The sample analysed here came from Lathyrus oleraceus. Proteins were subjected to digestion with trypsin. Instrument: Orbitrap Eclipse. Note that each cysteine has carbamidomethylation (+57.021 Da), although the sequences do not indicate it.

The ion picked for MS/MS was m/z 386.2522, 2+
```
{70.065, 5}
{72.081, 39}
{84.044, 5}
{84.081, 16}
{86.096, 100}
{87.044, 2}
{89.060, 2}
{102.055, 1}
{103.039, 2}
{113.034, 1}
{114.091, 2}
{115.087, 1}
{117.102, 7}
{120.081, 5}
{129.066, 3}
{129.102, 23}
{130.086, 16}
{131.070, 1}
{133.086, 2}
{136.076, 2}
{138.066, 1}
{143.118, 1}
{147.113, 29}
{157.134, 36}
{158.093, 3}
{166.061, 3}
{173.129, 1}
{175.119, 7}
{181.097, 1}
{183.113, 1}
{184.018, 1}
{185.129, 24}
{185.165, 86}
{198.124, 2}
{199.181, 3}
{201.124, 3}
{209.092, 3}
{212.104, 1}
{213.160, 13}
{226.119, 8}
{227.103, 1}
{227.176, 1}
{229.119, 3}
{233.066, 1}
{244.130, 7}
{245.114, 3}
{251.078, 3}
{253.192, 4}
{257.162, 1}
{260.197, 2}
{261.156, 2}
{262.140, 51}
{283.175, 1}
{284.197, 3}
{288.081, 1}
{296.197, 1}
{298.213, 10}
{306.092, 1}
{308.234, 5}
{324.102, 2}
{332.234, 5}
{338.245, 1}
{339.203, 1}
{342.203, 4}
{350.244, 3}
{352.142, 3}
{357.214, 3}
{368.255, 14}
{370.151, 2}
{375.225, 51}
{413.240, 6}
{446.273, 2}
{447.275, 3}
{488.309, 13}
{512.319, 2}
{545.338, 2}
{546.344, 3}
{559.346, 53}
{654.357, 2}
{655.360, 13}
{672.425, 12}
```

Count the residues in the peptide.
The peptide has 7 residues.

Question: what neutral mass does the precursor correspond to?
770.490 Da, i.e. (m/z − 1.00728) × 2.

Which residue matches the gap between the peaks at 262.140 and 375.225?
Subtraction gives 113.085, which matches the residue mass of leucine or isoleucine (L/I) (113.084).

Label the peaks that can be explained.
y_1 +K (147.11), y_2 +D (262.14), y_3 +L (375.23), y_4 +I (488.31), y_5 +A (559.35), y_6 +I (672.43), b_2 +VI (213.16), b_3 +A (284.20), y_1-H2O (129.10), y_1-NH3 (130.09), y_2-H2O (244.13), y_2-NH3 (245.11), y_3-H2O (357.21), a_2 (185.17), int. IA-CO (157.13), int. IA (185.13), int. IL-CO (199.18), int. LD-CO (201.12), int. IL (227.18), int. LD (229.12), int. IAI (298.21), int. ILD (342.20), int. AILD (413.24), Imm-V (72.08), Imm-K-NH3 (84.08), Imm-L/I (86.10)

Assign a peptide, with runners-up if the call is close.
VIAILDK
Confidence: 0.95

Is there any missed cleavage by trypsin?
No.

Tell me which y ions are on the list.
y1, y2, y3, y4, y5 and y6.

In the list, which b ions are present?
b2 and b3.

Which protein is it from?
Ribosome-binding factor A (KIW84_050104, A0A9D4WGJ5, Pisum sativum), residues 179 to 185.